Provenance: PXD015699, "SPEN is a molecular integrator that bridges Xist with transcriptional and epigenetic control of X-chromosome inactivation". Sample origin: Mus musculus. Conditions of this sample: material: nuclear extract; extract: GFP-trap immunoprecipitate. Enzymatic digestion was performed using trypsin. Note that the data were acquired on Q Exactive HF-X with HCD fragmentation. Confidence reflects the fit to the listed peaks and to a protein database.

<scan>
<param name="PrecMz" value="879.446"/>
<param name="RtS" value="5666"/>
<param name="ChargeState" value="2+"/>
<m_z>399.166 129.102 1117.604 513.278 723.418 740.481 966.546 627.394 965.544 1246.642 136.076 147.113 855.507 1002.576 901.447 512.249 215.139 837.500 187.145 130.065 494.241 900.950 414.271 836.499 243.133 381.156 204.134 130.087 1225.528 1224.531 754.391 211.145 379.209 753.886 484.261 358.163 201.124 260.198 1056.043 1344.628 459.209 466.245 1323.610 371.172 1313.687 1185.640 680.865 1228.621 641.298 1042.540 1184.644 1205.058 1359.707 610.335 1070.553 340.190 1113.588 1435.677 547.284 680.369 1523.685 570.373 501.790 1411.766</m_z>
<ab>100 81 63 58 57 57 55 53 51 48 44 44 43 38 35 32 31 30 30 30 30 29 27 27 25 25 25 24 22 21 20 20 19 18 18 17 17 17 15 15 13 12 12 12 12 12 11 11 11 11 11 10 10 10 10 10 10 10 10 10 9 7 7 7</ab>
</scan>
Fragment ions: y1-H2O+ (129.102); y1-NH3+ (130.087); y1+ (147.113); int TL-CO (187.145); y2+ (204.134); int PL (211.145); int TL (215.139); int LE (243.133); int LED (358.163); a3+ (371.172); b3-H2O+ (381.156); b3+ (399.166); y4+ (414.271); int TLED (459.209); b4-H2O+ (494.241); y9++ (501.790); b4+ (512.249); y5+ (570.373); y6+ (627.394); b5+ (641.298); y12++ (680.369); y12++ iso1 (680.865); y7+ (740.481); y8-H2O+ (837.500); y8+ (855.507); y9+ (1002.576); y10+ (1117.604); y11+ (1246.642); b11+ (1344.628)
Proposed sequence: [-17.0265]-QWTLEDFDIGRPLGK (near certain, 99%)
Chemical formula: C81H120N20O24; Theoretical neutral mass: 1756.8784 Da; Cleavages seen: 11 of 14; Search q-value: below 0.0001; From protein: Aurora kinase A (Aurka, P97477); Species: Mus musculus